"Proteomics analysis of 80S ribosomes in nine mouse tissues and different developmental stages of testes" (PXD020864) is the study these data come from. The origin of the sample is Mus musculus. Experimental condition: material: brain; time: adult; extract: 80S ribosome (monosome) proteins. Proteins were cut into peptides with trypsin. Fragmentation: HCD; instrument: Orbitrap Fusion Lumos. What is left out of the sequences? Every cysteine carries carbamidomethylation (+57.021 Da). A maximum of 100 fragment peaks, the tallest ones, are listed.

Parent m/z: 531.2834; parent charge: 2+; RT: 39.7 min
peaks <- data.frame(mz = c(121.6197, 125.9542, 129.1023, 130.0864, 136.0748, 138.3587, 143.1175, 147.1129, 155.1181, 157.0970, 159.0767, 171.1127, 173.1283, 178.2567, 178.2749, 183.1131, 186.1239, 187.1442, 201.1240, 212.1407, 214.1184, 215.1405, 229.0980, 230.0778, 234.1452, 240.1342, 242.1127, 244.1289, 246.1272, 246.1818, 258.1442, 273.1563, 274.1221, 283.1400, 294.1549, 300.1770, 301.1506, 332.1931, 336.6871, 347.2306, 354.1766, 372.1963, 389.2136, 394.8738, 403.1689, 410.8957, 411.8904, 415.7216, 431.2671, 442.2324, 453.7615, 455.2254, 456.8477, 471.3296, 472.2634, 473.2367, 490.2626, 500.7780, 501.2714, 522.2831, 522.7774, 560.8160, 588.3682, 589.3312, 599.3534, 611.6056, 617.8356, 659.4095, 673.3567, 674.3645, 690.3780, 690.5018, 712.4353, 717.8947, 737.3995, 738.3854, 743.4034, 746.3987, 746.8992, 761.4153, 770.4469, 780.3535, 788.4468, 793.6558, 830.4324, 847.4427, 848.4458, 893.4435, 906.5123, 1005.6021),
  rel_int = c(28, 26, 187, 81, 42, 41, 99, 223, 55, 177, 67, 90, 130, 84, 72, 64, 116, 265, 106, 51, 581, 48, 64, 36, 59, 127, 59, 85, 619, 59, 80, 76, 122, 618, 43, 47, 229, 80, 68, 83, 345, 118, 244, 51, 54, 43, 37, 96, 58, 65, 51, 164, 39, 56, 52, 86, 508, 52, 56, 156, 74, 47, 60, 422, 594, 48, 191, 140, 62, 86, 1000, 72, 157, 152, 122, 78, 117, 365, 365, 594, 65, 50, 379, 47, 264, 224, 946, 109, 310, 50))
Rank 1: (+43.01)-GLSATVTGGQK
Match probability: 85%
Other contenders: none close
Mods: carbamylation on the N-terminus; Matched intensity: 53%; Backbone bonds with an ion: 8 of 10; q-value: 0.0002; Protein: Myelin proteolipid protein (Plp1, P60202); Observed mass: 1060.552 Da; Residues whose order the peaks leave open: G1-L2, G9-Q10
Fragment assignments:
129.1023,y1-H2O+
130.0864,y1-NH3+
147.1129,y1+
159.0767,int. SA
173.1283,int. LS-CO
183.1131,int. LS-H2O
186.1239,a2+
201.1240,int. LS
214.1184,b2+
258.1442,y2-NH3+
273.1563,a3+
283.1400,b3-H2O+
301.1506,b3+
332.1931,y3+
336.6871,y7-H2O++
354.1766,b4-H2O+
389.2136,y4+
415.7216,y9-H2O++
455.2254,b5-H2O+
472.2634,y10-H2O++
473.2367,b5+
490.2626,y5+
522.2831,p-H2O++
589.3312,y6+
673.3567,b7+
690.3780,y7+
743.4034,y8-H2O+
761.4153,y8+
830.4324,y9-H2O+
848.4458,y9+